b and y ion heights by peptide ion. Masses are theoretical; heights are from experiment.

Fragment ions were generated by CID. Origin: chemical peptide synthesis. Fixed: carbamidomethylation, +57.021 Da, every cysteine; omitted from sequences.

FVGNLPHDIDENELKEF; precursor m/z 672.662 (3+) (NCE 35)
212.116 / 1 = y3 2+
247.144 / 3 = b2
295.129 / 1 = y2
304.166 / 1 = b3
333.179 / 1 = y5 2+
383.206 / 1 = b7 2+
390.200 / 1 = y6 2+
418.208 / 1 = b4
423.224 / 1 = y3
497.261 / 5 = b9 2+
512.235 / 1 = y8 2+
531.293 / 2 = b5
536.308 / 3 = y4
554.775 / 3 = b10 2+
568.777 / 2 = y9 2+
619.296 / 2 = b11 2+
626.291 / 1 = y10 2+
628.345 / 1 = b6
665.350 / 1 = y5
676.318 / 1 = b12 2+
694.820 / 1 = y11 2+
740.839 / 1 = b13 2+
743.346 / 10 = y12 2+
765.404 / 4 = b7
779.393 / 2 = y6
797.381 / 2 = b14 2+
799.888 / 4 = y13 2+
856.910 / 3 = y14 2+
861.428 / 4 = b15 2+
880.431 / 1 = b8
885.421 / 100 = y15 2+
908.436 / 2 = y7
925.950 / 11 = b16 2+
934.955 / 5 = y16 2+
993.515 / 4 = b9
1023.463 / 1 = y8
1108.542 / 1 = b10
1136.547 / 1 = y9
1237.585 / 1 = b11
1251.574 / 1 = y10
1388.633 / 1 = y11
1480.670 / 1 = b13
1485.686 / 1 = y12
1593.754 / 1 = b14

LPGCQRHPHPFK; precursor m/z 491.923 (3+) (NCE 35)
147.113 / 2 = y1
211.144 / 2 = b2
264.650 / 1 = y4 2+
268.166 / 1 = b3
294.181 / 1 = y2
313.176 / 6 = y5 2+
381.706 / 1 = y6 2+
391.234 / 13 = y3
425.211 / 9 = b7 2+
428.196 / 1 = b4
459.756 / 3 = y7 2+
473.737 / 12 = b8 2+
523.786 / 1 = y8 2+
528.293 / 7 = y4
542.267 / 20 = b9 2+
556.255 / 1 = b5
590.793 / 2 = b10 2+
603.801 / 4 = y9 2+
625.346 / 6 = y5
632.312 / 47 = y10 2+
664.327 / 61 = b11 2+
680.838 / 100 = y11 2+
712.356 / 3 = b6
762.405 / 1 = y6
849.415 / 3 = b7
918.506 / 1 = y7
946.468 / 1 = b8
1083.526 / 1 = b9

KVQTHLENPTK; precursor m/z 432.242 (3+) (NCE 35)
147.113 / 12 = y1
173.110 / 1 = y3 2+
228.171 / 4 = b2
229.142 / 1 = b4 2+
230.132 / 2 = y4 2+
248.160 / 2 = y2
297.672 / 15 = b5 2+
345.213 / 17 = y3
351.195 / 20 = y6 2+
354.214 / 8 = b6 2+
356.229 / 1 = b3
418.735 / 12 = b7 2+
419.725 / 8 = y7 2+
457.277 / 2 = b4
459.256 / 18 = y4
470.248 / 8 = y8 2+
475.756 / 12 = b8 2+
524.283 / 7 = b9 2+
534.278 / 28 = y9 2+
574.807 / 44 = b10 2+
583.812 / 100 = y10 2+
588.299 / 33 = y5
594.336 / 18 = b5
701.383 / 28 = y6
707.420 / 1 = b6
836.462 / 1 = b7
838.442 / 3 = y7
939.489 / 4 = y8
950.505 / 3 = b8

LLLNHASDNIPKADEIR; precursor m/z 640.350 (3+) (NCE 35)
209.126 / 3 = y3 2+
227.175 / 10 = b2
288.203 / 56 = y2
296.184 / 2 = b5 2+
302.158 / 1 = y5 2+
340.259 / 4 = b3
366.206 / 5 = y6 2+
375.219 / 1 = b7 2+
414.732 / 77 = y7 2+
417.246 / 15 = y3
454.302 / 5 = b4
471.274 / 4 = y8 2+
489.754 / 26 = b9 2+
528.296 / 57 = y9 2+
532.273 / 18 = y4
546.296 / 9 = b10 2+
585.809 / 5 = y10 2+
591.361 / 15 = b5
603.310 / 56 = y5
629.325 / 39 = y11 2+
658.870 / 1 = b12 2+
662.398 / 10 = b6
664.844 / 44 = y12 2+
694.388 / 5 = b13 2+
731.405 / 13 = y6
733.373 / 59 = y13 2+
749.430 / 3 = b7
751.902 / 10 = b14 2+
790.395 / 57 = y14 2+
816.423 / 58 = b15 2+
828.457 / 100 = y7
846.937 / 81 = y15 2+
864.457 / 32 = b8
903.479 / 6 = y16 2+
941.541 / 2 = y8
978.500 / 27 = b9
1055.584 / 5 = y9
1091.584 / 56 = b10
1170.611 / 2 = y10
1188.637 / 1 = b11
1257.643 / 3 = y11
1316.732 / 1 = b12
1328.680 / 2 = y12
1387.769 / 1 = b13
1502.796 / 1 = b14

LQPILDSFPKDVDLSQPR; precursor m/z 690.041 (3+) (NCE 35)
242.150 / 4 = b2
244.135 / 1 = y4 2+
272.172 / 1 = y2
300.677 / 1 = y5 2+
339.203 / 1 = b3
358.190 / 1 = y6 2+
400.230 / 1 = y3
407.725 / 1 = y7 2+
452.287 / 2 = b4
465.238 / 1 = y8 2+
487.262 / 1 = y4
529.285 / 1 = y9 2+
565.371 / 1 = b5
570.327 / 1 = b10 2+
577.812 / 1 = y10 2+
600.346 / 1 = y5
627.840 / 1 = b11 2+
651.346 / 1 = y11 2+
677.374 / 2 = b12 2+
680.398 / 4 = b6
694.862 / 1 = y12 2+
715.373 / 1 = y6
734.888 / 1 = b13 2+
752.376 / 1 = y13 2+
767.430 / 1 = b7
791.430 / 1 = b14 2+
808.918 / 1 = y14 2+
834.946 / 1 = b15 2+
865.460 / 1 = y15 2+
898.975 / 1 = b16 2+
913.986 / 100 = y16 2+
914.498 / 100 = b8
929.469 / 1 = y8
947.501 / 1 = b17 2+
978.015 / 1 = y17 2+
1011.551 / 1 = b9
1057.564 / 1 = y9
1139.646 / 1 = b10
1154.616 / 1 = y10
1301.685 / 1 = y11
1353.741 / 1 = b12
1616.828 / 1 = y14

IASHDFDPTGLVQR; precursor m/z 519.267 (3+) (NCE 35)
152.092 / 1 = y2 2+
175.119 / 4 = y1
185.128 / 6 = b2
201.627 / 3 = y3 2+
205.113 / 1 = b4 2+
258.169 / 4 = y4 2+
262.627 / 1 = b5 2+
272.160 / 2 = b3
286.679 / 7 = y5 2+
303.178 / 25 = y2
336.161 / 1 = b6 2+
337.203 / 2 = y6 2+
385.730 / 86 = y7 2+
393.674 / 42 = b7 2+
402.246 / 85 = y3
409.219 / 4 = b4
442.201 / 12 = b8 2+
443.243 / 7 = y8 2+
492.725 / 90 = b9 2+
515.330 / 18 = y4
524.246 / 4 = b5
572.352 / 78 = y5
574.291 / 3 = y10 2+
577.777 / 43 = b11 2+
627.312 / 29 = b12 2+
671.315 / 8 = b6
673.399 / 19 = y6
686.336 / 12 = y12 2+
691.341 / 9 = b13 2+
721.855 / 6 = y13 2+
770.452 / 18 = y7
786.342 / 100 = b7
883.394 / 2 = b8
885.479 / 1 = y8
984.442 / 4 = b9
1041.464 / 7 = b10
1154.548 / 2 = b11
1253.616 / 1 = b12